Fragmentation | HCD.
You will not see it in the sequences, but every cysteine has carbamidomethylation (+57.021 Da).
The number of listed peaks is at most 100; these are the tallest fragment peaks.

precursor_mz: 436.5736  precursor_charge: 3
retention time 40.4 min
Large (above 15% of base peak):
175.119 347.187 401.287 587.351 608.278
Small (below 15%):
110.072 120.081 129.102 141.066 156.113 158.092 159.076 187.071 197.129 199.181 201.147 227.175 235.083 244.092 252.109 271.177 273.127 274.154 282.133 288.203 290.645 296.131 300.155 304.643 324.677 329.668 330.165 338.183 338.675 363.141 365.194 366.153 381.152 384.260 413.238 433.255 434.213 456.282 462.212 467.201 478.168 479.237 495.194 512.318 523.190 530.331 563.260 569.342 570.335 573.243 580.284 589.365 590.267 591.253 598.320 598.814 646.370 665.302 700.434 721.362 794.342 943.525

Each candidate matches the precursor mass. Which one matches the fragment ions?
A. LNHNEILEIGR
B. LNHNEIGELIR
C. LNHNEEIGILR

Final answer: B, LNHNEIGELIR. Matched b and y ions by option: 9 for A, 13 for B and 10 for C.

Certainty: 99%
Peaks accounted for: y5 (587.351), b5 (608.278), y3 (401.287), y1 (175.119), b3-18 (347.187), y2 (288.203), y4 (530.331), NH internal (252.109), b5-17 (591.253), b4 (479.237), NHNE internal (495.194), GE internal (187.071), HNE internal (381.152), a5 (580.284), b3 (365.194), b5^2 (304.643), EIG internal (300.155), y5-18 (569.342), y2-17 (271.177), y6 (700.434), Imm-H (110.072), GE-28 internal (159.076), LI-28 internal (199.181), b4-17 (462.212), y4-18 (512.318), y8 (943.525), b6 (721.362), b5-18 (590.267), y1-17 (158.092), y3-17 (384.260), NE internal (244.092), HNE-18 internal (363.141), b5-17^2 (296.131), NHN internal (366.153), IGEL internal (413.238), LI internal (227.175), y3^2 (201.147)